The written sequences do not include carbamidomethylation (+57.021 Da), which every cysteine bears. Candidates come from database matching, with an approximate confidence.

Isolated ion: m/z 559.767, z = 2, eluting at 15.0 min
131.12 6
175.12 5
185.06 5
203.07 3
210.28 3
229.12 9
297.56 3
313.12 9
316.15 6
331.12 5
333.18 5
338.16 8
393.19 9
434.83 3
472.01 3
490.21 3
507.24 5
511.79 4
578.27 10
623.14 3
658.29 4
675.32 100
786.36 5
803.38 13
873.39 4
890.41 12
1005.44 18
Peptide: LN(+0.98)SQPACTAR 99%
Modified residues: deamidation on N2; Chemical formula: C44H75N15O17S; Explained intensity: 87%; Bonds covered: 7 of 9; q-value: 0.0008; Species: Escherichia coli
Fragment assignments: 175.12 [y1]; 185.06 [internal N(+0.98)S-H2O]; 203.07 [internal N(+0.98)S]; 229.12 [b2]; 313.12 [internal N(+0.98)SQ-H2O]; 316.15 [b3]; 331.12 [internal N(+0.98)SQ]; 338.16 [y6++]; 393.19 [y7-H2O++]; 490.21 [y4-NH3]; 507.24 [y4]; 578.27 [y5]; 658.29 [y6-NH3]; 675.32 [y6]; 786.36 [y7-NH3]; 803.38 [y7]; 890.41 [y8]; 1005.44 [y9]

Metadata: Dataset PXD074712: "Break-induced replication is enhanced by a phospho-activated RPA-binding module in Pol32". Species listed for the study: Escherichia coli and Saccharomyces cerevisiae. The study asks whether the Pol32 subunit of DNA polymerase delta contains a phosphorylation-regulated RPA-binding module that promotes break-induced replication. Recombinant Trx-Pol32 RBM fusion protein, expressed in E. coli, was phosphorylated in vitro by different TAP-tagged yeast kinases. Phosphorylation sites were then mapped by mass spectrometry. Conditions of this sample: material: recombinant Trx-Pol32 RBM (aa 248-264) fusion protein expressed in E. coli; treatment: in vitro kinase reaction with TAP-tagged Rim11. The peptides come from proteins digested with trypsin. MS/MS on Orbitrap Exploris 480, fragmentation by HCD.